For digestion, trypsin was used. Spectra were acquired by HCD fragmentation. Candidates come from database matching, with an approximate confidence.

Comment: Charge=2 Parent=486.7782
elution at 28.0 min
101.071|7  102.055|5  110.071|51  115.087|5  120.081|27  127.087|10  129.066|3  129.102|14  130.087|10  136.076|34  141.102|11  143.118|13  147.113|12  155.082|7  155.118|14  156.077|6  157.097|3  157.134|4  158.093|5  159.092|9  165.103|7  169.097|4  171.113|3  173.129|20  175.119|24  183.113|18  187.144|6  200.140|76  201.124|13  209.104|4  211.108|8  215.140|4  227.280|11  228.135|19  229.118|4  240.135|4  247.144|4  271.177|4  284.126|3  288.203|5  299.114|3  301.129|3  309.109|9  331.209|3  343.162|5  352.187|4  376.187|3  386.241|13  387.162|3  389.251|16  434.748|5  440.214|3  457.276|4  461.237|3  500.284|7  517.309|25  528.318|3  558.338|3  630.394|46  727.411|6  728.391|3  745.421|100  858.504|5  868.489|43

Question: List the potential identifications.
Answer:
#1 NLDLQTIR [0.99]

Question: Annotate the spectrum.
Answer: immonium Q at 101.071; y1-NH3 at 158.093; y1 at 175.119; int(TI-CO) at 187.144; a2 at 200.140; int(LD-CO) at 201.124; b2-NH3 at 211.108; int(TI) at 215.140; b2 at 228.135; int(LD) at 229.118; y2-NH3 at 271.177; y2 at 288.203; b3 at 343.162; y3 at 389.251; y4-NH3 at 500.284; y4 at 517.309; y5 at 630.394; y6-H2O at 727.411; y6-NH3 at 728.391; y6 at 745.421; y7 at 858.504

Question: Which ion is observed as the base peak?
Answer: mz=745.421; ion=y6; description=the last 6 residues (DLQTIR), charge 1+

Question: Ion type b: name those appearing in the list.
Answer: b2 and b3.

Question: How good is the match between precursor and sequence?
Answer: The calculated m/z equals 486.7773; accordingly, the error equals +1.9 ppm.

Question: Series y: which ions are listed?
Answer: y1, y2, y3, y4, y5, y6 and y7.